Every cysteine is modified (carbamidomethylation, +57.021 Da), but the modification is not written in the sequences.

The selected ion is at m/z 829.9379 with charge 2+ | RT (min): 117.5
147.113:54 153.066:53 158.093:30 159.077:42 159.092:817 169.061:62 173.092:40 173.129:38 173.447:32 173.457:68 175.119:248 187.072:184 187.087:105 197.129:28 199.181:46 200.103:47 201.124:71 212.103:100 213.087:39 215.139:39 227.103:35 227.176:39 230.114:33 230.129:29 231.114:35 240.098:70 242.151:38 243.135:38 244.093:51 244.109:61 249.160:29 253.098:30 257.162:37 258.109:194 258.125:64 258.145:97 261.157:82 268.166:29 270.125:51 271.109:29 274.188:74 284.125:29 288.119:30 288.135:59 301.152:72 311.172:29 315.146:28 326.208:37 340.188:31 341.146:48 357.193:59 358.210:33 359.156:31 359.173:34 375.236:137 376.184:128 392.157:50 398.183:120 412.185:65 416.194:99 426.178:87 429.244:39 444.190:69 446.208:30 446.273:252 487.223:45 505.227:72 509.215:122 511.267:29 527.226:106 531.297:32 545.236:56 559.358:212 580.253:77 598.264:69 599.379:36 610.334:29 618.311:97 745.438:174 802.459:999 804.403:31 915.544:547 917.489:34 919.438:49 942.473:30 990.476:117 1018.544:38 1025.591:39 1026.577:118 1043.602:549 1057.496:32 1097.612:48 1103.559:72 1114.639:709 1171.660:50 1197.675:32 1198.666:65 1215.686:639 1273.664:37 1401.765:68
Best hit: EGAWTAQLGWIATVR (99%)
PTMs: none
Chemical formula: C76H115N21O21
Matched intensity: 74%
Bond coverage: 13 of 14
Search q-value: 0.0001
Residues whose order the peaks leave open: E1-G2
Peak identities: y1-NH3 (158.093), a2 (159.077), W immonium (159.092), b2-H2O (169.061), int. TA (173.092), int. TV-CO (173.129), y1 (175.119), b2 (187.072), int. AQ (200.103), int. TV (201.124), a3 (230.114), int. AW-CO (230.129), b3-H2O (240.098), int. QL (242.151), int. GW (244.109), y2-NH3 (257.162), b3 (258.109), int. AW (258.125), int. WT-H2O (270.125), y2 (274.188), int. WT (288.135), int. TAQ (301.152), int. GAW (315.146), int. LGW (357.193), y3-NH3 (358.210), int. AWT (359.173), y3 (375.236), a4 (416.194), b4-H2O (426.178), y4-NH3 (429.244), b4 (444.190), y4 (446.273), b5-H2O (527.226), b5 (545.236), y5 (559.358), b6-H2O (598.264), y6 (745.438), y7 (802.459), y8 (915.544), y9-H2O (1025.591), y9-NH3 (1026.577), y9 (1043.602), y10-NH3 (1097.612), y10 (1114.639), y11-H2O (1197.675), y11-NH3 (1198.666), y11 (1215.686), y12 (1401.765)

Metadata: The sample derives from Fusobacterium nucleatum subsp. nucleatum ATCC 23726. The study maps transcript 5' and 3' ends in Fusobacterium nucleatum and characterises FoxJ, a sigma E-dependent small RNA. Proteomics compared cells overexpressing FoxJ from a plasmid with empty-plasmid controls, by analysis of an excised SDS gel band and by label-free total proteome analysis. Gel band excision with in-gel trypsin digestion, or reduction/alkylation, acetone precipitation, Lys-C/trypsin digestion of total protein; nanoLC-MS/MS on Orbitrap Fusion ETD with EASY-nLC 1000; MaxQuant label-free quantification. The sample: strain: ATCC 23726; material: cells; genome: NZ_CP028109.1. Peptides were generated by digestion with trypsin. Recorded with HCD fragmentation (instrument: Orbitrap Fusion).